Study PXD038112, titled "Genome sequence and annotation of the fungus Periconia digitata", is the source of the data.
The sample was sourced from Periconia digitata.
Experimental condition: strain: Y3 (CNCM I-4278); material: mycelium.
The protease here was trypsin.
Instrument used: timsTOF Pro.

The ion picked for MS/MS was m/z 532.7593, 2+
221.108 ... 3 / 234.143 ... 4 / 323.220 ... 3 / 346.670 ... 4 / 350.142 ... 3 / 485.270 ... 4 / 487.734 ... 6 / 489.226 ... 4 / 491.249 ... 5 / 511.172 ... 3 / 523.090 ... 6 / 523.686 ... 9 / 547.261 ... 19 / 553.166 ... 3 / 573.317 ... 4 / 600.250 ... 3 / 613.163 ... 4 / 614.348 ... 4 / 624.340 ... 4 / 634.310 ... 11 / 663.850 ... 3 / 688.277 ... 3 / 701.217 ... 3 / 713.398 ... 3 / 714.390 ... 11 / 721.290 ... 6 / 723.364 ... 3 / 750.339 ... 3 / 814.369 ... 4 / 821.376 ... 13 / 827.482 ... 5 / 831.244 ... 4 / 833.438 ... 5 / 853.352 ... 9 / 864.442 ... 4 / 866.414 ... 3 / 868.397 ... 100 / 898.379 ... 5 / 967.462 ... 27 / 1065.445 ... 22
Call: PVSFSPSESK
ID confidence: outside chance
Alternative assignments: none in contention
Precursor neutral mass: 1063.504 Da
Ion assignments:
y2	234.14
y6	634.31
y8	868.40
y9	967.46